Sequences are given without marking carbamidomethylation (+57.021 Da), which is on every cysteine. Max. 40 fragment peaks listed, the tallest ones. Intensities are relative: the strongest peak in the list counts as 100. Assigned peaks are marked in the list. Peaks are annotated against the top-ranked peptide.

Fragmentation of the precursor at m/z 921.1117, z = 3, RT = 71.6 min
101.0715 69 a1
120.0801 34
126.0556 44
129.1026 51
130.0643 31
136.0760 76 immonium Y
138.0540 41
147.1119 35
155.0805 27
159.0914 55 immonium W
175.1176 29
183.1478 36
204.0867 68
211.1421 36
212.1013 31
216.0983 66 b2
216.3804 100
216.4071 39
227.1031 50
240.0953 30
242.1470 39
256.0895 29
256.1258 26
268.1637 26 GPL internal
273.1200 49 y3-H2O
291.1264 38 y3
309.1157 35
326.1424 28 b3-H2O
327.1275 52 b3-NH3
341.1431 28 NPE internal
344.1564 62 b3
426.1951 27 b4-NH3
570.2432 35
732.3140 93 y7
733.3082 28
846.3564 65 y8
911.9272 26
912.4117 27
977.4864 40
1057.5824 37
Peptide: QSQVSELKYEGNWGPLVNPESQQGS
Est. probability: 0.60
Other possibilities: none of these (0.40)

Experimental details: Digestion protease: trypsin. Tandem mass spectra were obtained by HCD.